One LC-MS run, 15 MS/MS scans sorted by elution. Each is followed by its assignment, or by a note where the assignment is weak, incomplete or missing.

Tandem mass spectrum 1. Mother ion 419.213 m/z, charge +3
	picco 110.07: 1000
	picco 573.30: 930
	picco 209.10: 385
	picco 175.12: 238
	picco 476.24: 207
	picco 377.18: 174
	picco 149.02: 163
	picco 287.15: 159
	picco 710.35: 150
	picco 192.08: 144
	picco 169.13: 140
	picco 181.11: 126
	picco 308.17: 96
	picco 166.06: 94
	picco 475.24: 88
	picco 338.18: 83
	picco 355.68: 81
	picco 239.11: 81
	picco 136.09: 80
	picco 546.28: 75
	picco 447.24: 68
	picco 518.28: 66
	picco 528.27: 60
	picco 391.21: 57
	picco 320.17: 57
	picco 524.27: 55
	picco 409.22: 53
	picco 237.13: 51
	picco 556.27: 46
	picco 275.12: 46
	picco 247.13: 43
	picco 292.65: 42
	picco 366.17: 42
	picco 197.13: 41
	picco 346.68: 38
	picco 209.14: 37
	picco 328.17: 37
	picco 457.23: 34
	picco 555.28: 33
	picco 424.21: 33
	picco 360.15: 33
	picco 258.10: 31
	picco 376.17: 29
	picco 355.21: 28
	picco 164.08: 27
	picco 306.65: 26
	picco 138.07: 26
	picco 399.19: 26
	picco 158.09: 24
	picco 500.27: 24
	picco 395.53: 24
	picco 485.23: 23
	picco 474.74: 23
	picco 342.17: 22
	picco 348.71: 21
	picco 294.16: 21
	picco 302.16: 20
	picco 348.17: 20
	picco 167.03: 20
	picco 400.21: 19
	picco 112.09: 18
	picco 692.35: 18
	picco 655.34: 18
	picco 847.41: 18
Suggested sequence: AHVTHHPVSDR
Assignment confidence: 99%
Theoretical neutral mass: 1254.6218 Da; Matched intensity: 83%
Labelled peaks: y1 +R (175.12), y3 +SD (377.18), y4 +V (476.24), y5 +P (573.30), y5++ (287.15), y6 +H (710.35), y6++ (355.68), y7 +H (847.41), y7++ (424.21), y8++ +T (474.74), y9++ +V (524.27), y10+++ +H (395.53), b2 +AH (209.10), b3 +V (308.17), b4 +T (409.22), b5 +H (546.28), b6++ +H (342.17), y1-NH3 (158.09), y3-NH3 (360.15), y5-H2O (555.28), y5-NH3 (556.27), y6-H2O (692.35), y6-H2O++ (346.68), b4-H2O (391.21), b5-H2O (528.27), a2 (181.11), a5 (518.28), int PV-CO (169.13), int PV (197.13), int HV-CO (209.14), int HV (237.13), int TH (239.11), int HH-CO (247.13), int HH (275.12), int HVT-H2O (320.17), int HVT (338.18), int THH (376.17), int PVSD (399.19), int HVTH (475.24), imm H (110.07), imm R-NH3 (112.09)

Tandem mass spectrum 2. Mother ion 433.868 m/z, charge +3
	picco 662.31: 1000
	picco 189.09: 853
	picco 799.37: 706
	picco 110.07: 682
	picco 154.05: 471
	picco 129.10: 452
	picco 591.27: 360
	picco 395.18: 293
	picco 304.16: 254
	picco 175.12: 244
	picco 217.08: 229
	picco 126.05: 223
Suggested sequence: SEGVQHATGEER
Assignment confidence: 99%
Theoretical neutral mass: 1298.5851 Da; Matched intensity: 75%
Labelled peaks: y1 +R (175.12), y2 +E (304.16), y5 +TGE (591.27), y6 +A (662.31), y7 +H (799.37), b2 +SE (217.08), a2 (189.09), imm H (110.07)

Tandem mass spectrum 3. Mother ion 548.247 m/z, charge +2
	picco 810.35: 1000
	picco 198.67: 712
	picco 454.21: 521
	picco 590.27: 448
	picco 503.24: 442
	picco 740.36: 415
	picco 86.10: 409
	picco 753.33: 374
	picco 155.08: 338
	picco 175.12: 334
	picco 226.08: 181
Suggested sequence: TSPGYSPAC(+57.02)R
Assignment confidence: 99%
Theoretical neutral mass: 1094.4815 Da; Matched intensity: 67%
Labelled peaks: y1 +R (175.12), y4 +PAC(+57.02) (503.24), y5 +S (590.27), y6 +Y (753.33), y7 +G (810.35), y8++ +P (454.21), int PG (155.08)

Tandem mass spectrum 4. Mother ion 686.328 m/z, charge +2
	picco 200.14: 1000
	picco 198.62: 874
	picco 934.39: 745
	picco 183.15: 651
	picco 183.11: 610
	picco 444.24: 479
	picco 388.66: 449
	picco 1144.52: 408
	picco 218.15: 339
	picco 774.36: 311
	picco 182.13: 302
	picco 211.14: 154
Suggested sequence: QVPIC(+57.02)SDQPEAK
Assignment confidence: 90%
Theoretical neutral mass: 1370.6500 Da; Matched intensity: 65%
Labelled peaks: y2 +AK (218.15), y4 +PE (444.24), y7 +SDQ (774.36), y8 +C(+57.02) (934.39), y10 +PI (1144.52), a2 (200.14), int PI-CO (183.15), int PI (211.14)

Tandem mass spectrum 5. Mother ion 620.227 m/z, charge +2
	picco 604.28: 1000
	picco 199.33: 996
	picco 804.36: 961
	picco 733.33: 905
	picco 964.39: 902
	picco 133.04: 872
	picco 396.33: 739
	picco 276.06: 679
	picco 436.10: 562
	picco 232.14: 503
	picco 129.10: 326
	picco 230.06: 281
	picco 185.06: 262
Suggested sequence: C(+57.02)DC(+57.02)AEGWEGR
Assignment confidence: 99%
Theoretical neutral mass: 1238.4445 Da; Matched intensity: 71%
Labelled peaks: y2 +GR (232.14), y5 +GWE (604.28), y6 +E (733.33), y7 +A (804.36), y8 +C(+57.02) (964.39), b2 +C(+57.02)D (276.06), b3 +C(+57.02) (436.10), a1 (133.04)

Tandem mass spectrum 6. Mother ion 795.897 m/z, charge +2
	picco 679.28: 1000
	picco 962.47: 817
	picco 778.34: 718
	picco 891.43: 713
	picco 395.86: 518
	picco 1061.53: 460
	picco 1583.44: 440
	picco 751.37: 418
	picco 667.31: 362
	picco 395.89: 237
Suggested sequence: VGSGQTVALVGNSGC(+57.02)GK
Assignment confidence: 90%
Theoretical neutral mass: 1589.7832 Da; Matched intensity: 65%
Labelled peaks: y7 (679.28), y8 +V (778.34), y9 +L (891.43), y10 +A (962.47), y11 +V (1061.53)

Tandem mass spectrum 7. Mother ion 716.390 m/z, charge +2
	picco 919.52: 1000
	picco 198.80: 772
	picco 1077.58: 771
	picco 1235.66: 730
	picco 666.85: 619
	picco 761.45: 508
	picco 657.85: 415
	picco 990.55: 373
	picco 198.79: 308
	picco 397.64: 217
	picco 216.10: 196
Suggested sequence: VPGTSASATLTGLTR
Assignment confidence: 90%
Theoretical neutral mass: 1430.7729 Da; Matched intensity: 75%
Labelled peaks: y7 (761.45), y9 +SA (919.52), y10 +A (990.55), y11 +S (1077.58), y13 +GT (1235.66), y14++ +P (666.85), y14-H2O++ (657.85)

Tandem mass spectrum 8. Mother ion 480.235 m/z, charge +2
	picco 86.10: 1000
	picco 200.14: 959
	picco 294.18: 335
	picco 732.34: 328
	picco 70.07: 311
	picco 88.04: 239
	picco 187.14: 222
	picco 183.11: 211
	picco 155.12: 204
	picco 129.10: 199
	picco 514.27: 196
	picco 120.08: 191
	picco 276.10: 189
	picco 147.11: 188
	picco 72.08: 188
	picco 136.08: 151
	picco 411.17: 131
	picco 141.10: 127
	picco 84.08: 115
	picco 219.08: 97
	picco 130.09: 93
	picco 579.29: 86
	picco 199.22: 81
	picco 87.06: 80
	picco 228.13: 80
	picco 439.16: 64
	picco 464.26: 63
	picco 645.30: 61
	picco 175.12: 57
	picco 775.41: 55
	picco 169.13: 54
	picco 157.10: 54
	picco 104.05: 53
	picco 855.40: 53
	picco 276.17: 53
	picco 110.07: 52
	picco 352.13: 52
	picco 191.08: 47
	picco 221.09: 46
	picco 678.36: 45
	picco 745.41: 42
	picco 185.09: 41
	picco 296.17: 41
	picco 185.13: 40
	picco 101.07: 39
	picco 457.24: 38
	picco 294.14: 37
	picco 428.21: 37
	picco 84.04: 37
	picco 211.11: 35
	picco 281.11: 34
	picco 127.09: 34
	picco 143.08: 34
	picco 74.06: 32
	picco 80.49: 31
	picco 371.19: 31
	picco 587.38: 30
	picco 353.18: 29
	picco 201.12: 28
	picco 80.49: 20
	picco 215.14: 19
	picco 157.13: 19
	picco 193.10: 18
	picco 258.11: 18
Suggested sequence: NISMGYFK
Assignment confidence: 99%
Theoretical neutral mass: 958.4582 Da; Matched intensity: 65%
Labelled peaks: y1 +K (147.11), y2 +F (294.18), y3 +Y (457.24), y4 +G (514.27), y5 +M (645.30), y6 +S (732.34), b2 +NI (228.13), y1-H2O (129.10), y1-NH3 (130.09), y2-H2O (276.17), b2-NH3 (211.11), a1 (87.06), a2 (200.14), int IS-H2O (183.11), int SM-CO (191.08), int GY-CO (193.10), int IS (201.12), int SM (219.08), int GY (221.09), int SMG (276.10), int MGY (352.13), int SMGY (439.16), imm K-NH3 (84.08), imm L/I (86.10), imm M (104.05), imm F (120.08), imm Y (136.08)

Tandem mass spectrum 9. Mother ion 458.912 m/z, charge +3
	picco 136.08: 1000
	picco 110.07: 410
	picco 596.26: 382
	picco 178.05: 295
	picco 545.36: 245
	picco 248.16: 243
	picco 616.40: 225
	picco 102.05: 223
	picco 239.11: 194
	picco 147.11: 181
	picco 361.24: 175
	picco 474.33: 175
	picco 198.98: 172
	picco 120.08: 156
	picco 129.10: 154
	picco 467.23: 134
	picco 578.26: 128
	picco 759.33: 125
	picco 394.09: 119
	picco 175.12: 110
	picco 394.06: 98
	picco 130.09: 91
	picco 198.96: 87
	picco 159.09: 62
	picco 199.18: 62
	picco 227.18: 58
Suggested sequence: HTVEEYAALLTK
Assignment confidence: 99%
Theoretical neutral mass: 1373.7191 Da; Matched intensity: 79%
Labelled peaks: y1 +K (147.11), y2 +T (248.16), y3 +L (361.24), y4 +L (474.33), y5 +A (545.36), y6 +A (616.40), b2 +HT (239.11), b4 +VE (467.23), b5 +E (596.26), b6 +Y (759.33), y1-H2O (129.10), y1-NH3 (130.09), b5-H2O (578.26), int LL-CO (199.18), int LL (227.18), imm E (102.05), imm H (110.07), imm Y (136.08)

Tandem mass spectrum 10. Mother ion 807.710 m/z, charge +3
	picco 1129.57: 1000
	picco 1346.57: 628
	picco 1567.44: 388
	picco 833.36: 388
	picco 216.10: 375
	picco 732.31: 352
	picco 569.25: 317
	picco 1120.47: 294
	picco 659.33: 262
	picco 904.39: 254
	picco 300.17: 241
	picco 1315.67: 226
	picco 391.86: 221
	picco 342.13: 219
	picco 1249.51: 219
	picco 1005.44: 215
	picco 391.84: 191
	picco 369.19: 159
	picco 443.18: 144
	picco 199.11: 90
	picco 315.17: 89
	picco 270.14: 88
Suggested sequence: SQVSLSVSSVTPEDTATYYC(+57.02)AR
Assignment confidence: 90%
Theoretical neutral mass: 2420.1166 Da; Matched intensity: 56%
Labelled peaks: y4 (569.25), y5 +Y (732.31), y6 +T (833.36), y7 +A (904.39), y8 +T (1005.44), y9 +D (1120.47), y10 +E (1249.51), y11 +P (1346.57), b2 +SQ (216.10), b3 +V (315.17), int TP (199.11), int PED (342.13), int TPED (443.18)

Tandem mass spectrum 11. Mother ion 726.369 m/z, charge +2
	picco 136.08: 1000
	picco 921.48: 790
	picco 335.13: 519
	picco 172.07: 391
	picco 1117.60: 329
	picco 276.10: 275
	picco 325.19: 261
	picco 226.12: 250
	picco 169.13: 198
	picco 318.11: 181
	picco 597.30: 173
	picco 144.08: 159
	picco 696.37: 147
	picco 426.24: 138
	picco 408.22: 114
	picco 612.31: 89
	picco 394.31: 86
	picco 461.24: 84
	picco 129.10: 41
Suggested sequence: NGYPVPQVTWYK
Assignment confidence: 90%
Theoretical neutral mass: 1450.7245 Da; Matched intensity: 87%
Labelled peaks: y4 (597.30), y5 +V (696.37), y7 +PQ (921.48), y7++ (461.24), y9 +PV (1117.60), b2 +NG (172.07), b3 +Y (335.13), y1-H2O (129.10), b3-NH3 (318.11), a2 (144.08), int PQ (226.12), int VPQ (325.19), int PQVT (426.24), int PQVTW (612.31), imm Y (136.08)

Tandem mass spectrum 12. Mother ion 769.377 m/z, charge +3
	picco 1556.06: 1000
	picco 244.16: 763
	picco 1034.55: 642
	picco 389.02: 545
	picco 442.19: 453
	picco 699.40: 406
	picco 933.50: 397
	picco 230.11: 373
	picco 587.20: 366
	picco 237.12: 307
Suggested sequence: ETTQIQDNNDITYADLNLPK
Assignment confidence: 60%
Labelled peaks: y2 +PK (244.16), y6 (699.40), y8 +YA (933.50), y9 +T (1034.55), b4-H2O (442.19), int TQ (230.11)

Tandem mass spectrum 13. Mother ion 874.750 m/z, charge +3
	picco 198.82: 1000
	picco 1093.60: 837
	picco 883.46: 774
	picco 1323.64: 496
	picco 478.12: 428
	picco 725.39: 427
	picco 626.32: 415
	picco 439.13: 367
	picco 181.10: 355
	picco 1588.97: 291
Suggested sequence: AVYC(+57.02)DSDVYLLDDPLSAVDAHVGK
Assignment confidence: 60%
Labelled peaks: y6 (626.32), y7 +V (725.39), y9 +SA (883.46), y11 +PL (1093.60), y13 +DD (1323.64), int YC(+57.02)D (439.13), int C(+57.02)DSD (478.12)

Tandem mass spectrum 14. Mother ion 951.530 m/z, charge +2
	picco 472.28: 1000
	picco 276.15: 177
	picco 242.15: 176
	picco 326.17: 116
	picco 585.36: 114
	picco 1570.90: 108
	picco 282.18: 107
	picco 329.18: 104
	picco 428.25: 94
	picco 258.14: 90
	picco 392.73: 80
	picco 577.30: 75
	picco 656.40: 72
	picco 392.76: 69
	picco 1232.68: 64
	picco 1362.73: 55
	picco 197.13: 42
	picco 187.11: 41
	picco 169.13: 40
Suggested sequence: VSIQLEASSAFLAIPVEK
Assignment confidence: 90%
Theoretical neutral mass: 1901.0510 Da; Matched intensity: 85%
Labelled peaks: y2 +EK (276.15), y4 +PV (472.28), y5 +I (585.36), y6 +A (656.40), y12 (1232.68), b2 +VS (187.11), b4 +IQ (428.25), y2-H2O (258.14), b3-H2O (282.18), int PV-CO (169.13), int PV (197.13), int IQ (242.15), int PVE (326.17), int SIQ (329.18)

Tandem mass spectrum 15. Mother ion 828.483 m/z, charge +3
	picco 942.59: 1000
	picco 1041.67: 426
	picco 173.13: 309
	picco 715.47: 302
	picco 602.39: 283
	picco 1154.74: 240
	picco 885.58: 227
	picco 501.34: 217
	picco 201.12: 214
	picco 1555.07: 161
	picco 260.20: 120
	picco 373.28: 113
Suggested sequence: TVSQAAALGSSIATALVGGLITGAILK
Assignment confidence: 90%
Theoretical neutral mass: 2482.4370 Da; Matched intensity: 96%
Labelled peaks: y2 +LK (260.20), y3 +I (373.28), y5 +GA (501.34), y6 +T (602.39), y7 +I (715.47), y9 +GL (885.58), y10 +G (942.59), y11 +V (1041.67), y12 +L (1154.74), b2 +TV (201.12), a2 (173.13)

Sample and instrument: Sample origin: Bos taurus. The study asks how infection with the parasite Theileria annulata changes the protein cargo of extracellular vesicles released by host cells. EV were isolated from a bovine lymphosarcoma cell line (BL20) and the same line infected in vitro with T. annulata (TBL20), with six biological replicates each, and compared by label-free proteomics. Cells incubated 12 h in RPMI with 20% EV-depleted FCS; EV isolated from supernatant by ultracentrifugation, trypsin-digested; nanoLC-MS/MS on Q Exactive HF with Ultimate 3000; label-free quantification in Progenesis QI, Mascot search. Recorded for this sample: strain: TBL20 (BL20 infected with Theileria annulata Hissar); material: extracellular vesicles from culture supernatant; treatment: Theileria annulata infection; time: 12 hours conditioning; medium: RPMI with 20% EV-depleted fetal calf serum; extract: ultracentrifugation EV pellet, tryptic digest. The proteins underwent trypsin digestion.